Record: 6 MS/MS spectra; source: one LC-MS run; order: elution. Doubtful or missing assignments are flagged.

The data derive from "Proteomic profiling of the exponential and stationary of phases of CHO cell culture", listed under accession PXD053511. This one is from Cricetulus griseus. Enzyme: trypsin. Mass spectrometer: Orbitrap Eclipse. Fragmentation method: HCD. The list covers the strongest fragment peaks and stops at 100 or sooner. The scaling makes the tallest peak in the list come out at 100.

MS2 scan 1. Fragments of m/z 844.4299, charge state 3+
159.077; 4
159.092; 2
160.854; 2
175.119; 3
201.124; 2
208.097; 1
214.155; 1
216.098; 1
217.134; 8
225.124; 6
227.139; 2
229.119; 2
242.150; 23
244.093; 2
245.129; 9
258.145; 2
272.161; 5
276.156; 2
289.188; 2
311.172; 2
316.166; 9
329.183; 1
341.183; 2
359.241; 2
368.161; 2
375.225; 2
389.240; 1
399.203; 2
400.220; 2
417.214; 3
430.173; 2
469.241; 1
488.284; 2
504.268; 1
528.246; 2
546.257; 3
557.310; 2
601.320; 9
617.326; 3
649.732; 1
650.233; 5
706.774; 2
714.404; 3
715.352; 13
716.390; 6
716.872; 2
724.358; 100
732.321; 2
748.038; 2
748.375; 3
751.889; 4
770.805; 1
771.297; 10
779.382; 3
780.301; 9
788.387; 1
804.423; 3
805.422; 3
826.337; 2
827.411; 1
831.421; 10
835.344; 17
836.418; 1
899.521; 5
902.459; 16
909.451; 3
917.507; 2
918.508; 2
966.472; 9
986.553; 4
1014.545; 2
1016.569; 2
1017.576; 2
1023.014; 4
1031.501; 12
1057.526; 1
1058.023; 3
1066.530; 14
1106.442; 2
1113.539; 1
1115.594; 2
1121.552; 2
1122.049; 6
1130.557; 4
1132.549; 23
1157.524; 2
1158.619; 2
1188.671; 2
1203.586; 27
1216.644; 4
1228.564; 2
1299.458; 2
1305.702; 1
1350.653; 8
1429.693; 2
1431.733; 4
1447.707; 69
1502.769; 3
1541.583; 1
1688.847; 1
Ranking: {"SALQSINEWASQTTDGKLPEVT(fo)K": "90%"}
Mods: formylation on T22; Precursor error: +5.0 ppm; Residues the ladder does not order: S1-A2, N7-E8, S11-Q12, G16-K17, T22-K23
Fragment matches: 159.077 b2, 159.092 imm W, 258.145 y2-H2O, 272.161 b3, 276.156 y2, 375.225 y3, 400.220 b4, 469.241 b5-H2O, 504.268 y4, 601.320 y5, 714.404 y6, 751.889 y14++, 836.418 y15-NH3++, 899.521 y8, 966.472 y17++, 1014.545 y9, 1023.014 y18++, 1057.526 y19-H2O++, 1058.023 y19-NH3++, 1066.530 y19++, 1115.594 y10, 1121.552 y20-H2O++, 1122.049 y20-NH3++, 1130.557 y20++, 1216.644 y11, 1431.733 y13, 1502.769 y14, 1688.847 y15

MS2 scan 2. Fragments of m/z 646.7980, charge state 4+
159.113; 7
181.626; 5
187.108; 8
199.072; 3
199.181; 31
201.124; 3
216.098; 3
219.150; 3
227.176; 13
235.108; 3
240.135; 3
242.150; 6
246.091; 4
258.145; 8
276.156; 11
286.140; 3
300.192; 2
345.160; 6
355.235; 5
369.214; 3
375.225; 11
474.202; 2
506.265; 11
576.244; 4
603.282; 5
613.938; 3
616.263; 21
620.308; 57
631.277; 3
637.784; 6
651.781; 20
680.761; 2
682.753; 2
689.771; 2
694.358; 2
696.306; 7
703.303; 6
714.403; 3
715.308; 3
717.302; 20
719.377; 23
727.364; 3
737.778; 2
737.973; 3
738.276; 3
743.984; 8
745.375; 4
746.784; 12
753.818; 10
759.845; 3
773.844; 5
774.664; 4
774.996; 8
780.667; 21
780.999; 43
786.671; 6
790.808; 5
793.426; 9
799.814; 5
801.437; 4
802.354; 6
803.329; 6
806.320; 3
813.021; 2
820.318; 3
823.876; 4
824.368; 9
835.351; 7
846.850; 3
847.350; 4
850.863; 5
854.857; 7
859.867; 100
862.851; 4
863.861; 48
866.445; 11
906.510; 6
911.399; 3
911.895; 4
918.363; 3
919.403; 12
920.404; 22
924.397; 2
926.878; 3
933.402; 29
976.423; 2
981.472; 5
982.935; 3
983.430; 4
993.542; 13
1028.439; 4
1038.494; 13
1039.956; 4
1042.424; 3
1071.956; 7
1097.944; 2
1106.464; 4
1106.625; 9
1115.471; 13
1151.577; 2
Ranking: {"ILQSSSEIGYDAMLGDFVNMVEK, carrying a calcium ion in place of two protons (+37.947 Da) at an undetermined site": "90%"}
Fragment matches: 199.181 a2, 227.176 b2, 258.145 y2-H2O, 276.156 y2, 286.140 internal-LGD, 345.160 internal-VNM, 355.235 b3, 375.225 y3, 474.202 internal-NMVE, 506.265 y4, 603.282 y5-NH3, 620.308 y5, 719.377 y6, 727.364 b7-H2O, 745.375 b7, 753.818 y13++, 835.351 y14++, 854.857 y15-H2O++, 863.861 y15++, 866.445 y7, 911.399 y16-H2O++, 911.895 y16-NH3++, 920.404 y16++, 981.472 y8, 1028.439 y18++, 1038.494 y9, 1071.956 y19++, 1106.464 y20-H2O++, 1115.471 y20++, 1151.577 y10

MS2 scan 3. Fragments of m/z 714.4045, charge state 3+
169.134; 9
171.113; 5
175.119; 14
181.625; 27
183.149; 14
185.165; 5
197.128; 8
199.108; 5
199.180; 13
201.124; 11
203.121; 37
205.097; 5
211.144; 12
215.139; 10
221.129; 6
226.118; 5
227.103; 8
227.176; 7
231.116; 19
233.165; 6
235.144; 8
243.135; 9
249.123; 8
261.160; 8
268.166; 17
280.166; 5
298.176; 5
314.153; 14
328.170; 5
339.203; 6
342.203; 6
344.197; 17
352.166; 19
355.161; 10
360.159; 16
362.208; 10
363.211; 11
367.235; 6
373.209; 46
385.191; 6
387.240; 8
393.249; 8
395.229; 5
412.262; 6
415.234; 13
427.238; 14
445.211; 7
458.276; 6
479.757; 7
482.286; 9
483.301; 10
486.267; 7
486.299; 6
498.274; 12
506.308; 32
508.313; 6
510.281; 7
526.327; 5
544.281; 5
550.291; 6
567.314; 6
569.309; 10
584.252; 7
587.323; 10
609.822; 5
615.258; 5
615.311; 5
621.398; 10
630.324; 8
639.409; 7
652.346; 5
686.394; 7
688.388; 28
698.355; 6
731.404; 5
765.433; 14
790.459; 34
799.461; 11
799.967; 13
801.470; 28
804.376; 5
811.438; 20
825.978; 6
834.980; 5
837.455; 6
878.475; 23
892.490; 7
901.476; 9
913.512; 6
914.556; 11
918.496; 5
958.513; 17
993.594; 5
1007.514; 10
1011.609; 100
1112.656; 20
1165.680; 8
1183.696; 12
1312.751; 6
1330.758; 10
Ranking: {"VMT(fo)IAPGLFATPLLTTLPEK": "75%", "something else": "25%"}
Fragment matches: 171.113 internal-GL, 183.149 internal-PL-CO, 197.128 internal-LT-H2O, 199.108 internal-TP, 199.180 internal-LL-CO, 203.121 a2, 211.144 internal-PL, 215.139 internal-LT, 226.118 internal-APG, 227.103 internal-PE, 227.176 internal-LL, 231.116 b2, 233.165 internal-LF-CO, 243.135 internal-T(fo)I, 261.160 internal-LF, 268.166 internal-PGL, 339.203 internal-IAPG, 360.159 b3, 373.209 y3, 415.234 internal-PGLF, 445.211 internal-MT(fo)IA, 486.267 internal-PGLFA, 506.308 y9++, 526.327 internal-PLLTT, 544.281 b5, 587.323 internal-PGLFAT, 639.409 internal-PLLTTL, 688.388 y6, 698.355 b7, 790.459 y15-H2O++, 799.461 y15++, 799.967 y15++ isotope, 801.470 y7, 811.438 b8, 825.978 y16-H2O++, 834.980 y16++, 914.556 y8, 958.513 b9, 993.594 y9-H2O, 1011.609 y9, 1112.656 y10, 1165.680 y11-H2O, 1183.696 y11, 1312.751 y12-H2O, 1330.758 y12

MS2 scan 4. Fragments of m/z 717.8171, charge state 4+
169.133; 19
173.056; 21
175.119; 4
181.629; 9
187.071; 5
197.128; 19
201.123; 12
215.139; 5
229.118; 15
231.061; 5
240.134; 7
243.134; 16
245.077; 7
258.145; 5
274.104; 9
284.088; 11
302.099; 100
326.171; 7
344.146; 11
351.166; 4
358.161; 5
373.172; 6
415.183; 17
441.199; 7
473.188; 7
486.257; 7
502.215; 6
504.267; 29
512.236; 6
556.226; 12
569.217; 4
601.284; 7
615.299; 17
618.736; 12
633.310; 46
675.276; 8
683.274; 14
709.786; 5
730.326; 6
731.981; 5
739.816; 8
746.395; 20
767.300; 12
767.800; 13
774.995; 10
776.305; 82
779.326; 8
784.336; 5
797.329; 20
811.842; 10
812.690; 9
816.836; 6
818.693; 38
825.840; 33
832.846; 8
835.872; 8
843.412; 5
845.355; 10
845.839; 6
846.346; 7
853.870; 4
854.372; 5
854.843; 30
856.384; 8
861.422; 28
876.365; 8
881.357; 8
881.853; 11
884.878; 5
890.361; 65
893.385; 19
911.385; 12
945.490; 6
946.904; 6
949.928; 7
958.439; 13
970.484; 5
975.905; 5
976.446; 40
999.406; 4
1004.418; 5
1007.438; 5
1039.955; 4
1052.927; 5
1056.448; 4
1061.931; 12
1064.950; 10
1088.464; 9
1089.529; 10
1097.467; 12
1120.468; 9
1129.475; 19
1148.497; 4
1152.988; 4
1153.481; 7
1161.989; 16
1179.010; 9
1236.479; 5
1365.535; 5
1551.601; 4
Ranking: unassigned

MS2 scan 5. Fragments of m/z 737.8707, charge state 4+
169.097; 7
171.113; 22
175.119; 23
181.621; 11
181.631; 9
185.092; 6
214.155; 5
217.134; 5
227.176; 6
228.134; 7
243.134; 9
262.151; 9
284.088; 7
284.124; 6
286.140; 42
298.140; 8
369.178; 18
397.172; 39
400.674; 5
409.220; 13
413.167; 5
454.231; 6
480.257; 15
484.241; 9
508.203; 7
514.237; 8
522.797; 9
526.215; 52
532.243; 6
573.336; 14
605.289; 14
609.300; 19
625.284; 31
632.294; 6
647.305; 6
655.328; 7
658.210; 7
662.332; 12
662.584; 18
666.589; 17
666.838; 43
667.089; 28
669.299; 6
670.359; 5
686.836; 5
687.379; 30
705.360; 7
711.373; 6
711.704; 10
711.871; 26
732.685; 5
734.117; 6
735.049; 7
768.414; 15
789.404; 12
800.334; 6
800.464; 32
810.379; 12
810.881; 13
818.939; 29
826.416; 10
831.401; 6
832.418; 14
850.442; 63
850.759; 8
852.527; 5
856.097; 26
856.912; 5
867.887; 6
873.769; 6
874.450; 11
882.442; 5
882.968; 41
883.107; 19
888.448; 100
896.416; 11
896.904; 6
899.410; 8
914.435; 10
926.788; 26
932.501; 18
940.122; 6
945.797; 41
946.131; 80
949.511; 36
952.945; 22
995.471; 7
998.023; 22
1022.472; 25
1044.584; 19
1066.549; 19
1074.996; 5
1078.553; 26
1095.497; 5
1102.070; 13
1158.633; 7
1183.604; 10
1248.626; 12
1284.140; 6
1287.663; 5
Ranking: {"LGDPAEYAHMVQTIIENPFLNGEVIR and a sodium ion in place of a proton (+21.982 Da), position not fixed by the fragments": "90%"}
Fragment matches: 169.097 internal-PA, 171.113 b2, 175.119 y1, 227.176 internal-II, 228.134 internal-VQ, 284.124 internal-DPA, 286.140 b3, 298.140 internal-PAE, 413.167 internal-DPAE, 454.231 b5, 522.797 y9++, 532.243 internal-PAEYA, 573.336 y5, 655.328 y11++, 666.589 y23++++, 666.838 y23++++ isotope, 667.089 y23++++ 2nd isotope, 669.299 internal-PAEYAH, 670.359 y6-NH3, 687.379 y6, 711.373 y18+++, 711.704 y18+++ isotope, 711.871 y12++, 735.049 y19+++, 768.414 y13++, 789.404 y20+++, 800.464 y7, 818.939 y14++, 832.418 y21+++, 856.097 y22+++, 874.450 y15-NH3++, 882.968 y15++, 888.448 y23+++, 926.788 y24+++, 932.501 y16++, 945.797 y25+++, 946.131 y25+++ isotope, 952.945 b17++, 998.023 y17++, 1044.584 y9, 1066.549 y18++, 1102.070 y19++, 1158.633 y10, 1183.604 y20++

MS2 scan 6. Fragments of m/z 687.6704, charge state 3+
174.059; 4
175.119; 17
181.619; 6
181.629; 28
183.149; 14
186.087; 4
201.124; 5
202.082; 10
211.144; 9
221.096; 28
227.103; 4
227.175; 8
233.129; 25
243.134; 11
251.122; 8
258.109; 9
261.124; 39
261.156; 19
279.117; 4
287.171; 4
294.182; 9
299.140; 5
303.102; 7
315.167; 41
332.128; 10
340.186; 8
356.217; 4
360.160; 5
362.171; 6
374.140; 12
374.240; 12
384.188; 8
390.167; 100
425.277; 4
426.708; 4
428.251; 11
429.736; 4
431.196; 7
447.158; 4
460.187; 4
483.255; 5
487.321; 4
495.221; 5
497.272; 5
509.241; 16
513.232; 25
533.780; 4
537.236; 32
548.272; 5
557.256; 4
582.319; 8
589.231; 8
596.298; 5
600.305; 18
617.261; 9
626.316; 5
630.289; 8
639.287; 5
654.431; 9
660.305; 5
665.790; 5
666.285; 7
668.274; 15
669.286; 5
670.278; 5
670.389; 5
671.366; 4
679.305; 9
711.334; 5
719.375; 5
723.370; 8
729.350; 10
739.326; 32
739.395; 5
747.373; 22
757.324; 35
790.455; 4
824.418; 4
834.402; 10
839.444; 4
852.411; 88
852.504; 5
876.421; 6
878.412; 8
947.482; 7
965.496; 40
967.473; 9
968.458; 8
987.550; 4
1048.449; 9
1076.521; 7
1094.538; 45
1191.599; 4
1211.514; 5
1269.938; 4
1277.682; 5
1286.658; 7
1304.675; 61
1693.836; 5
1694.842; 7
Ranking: {"TN(-nh3)GKEPELLEPIPYEFMA": "70%", "something else": "30%"}
Fragment matches: 221.096 y2, 315.167 internal-GKE, 340.186 internal-PEL, 356.217 internal-ELL, 384.188 b4, 390.167 internal-PYE, 426.708 b8++, 483.255 b9++, 495.221 b5-H2O, 513.232 b5, 537.236 internal-PYEF, 596.298 b11++, 600.305 internal-PIPYE, 668.274 internal-PYEFM, 711.334 a7, 739.326 b7, 747.373 internal-PIPYEF, 757.324 y6, 824.418 a8, 834.402 b8-H2O, 852.411 b8, 947.482 b9-H2O, 965.496 b9, 1076.521 b10-H2O, 1094.538 b10, 1191.599 b11, 1286.658 b12-H2O, 1304.675 b12, 1693.836 b15, 1694.842 b15 isotope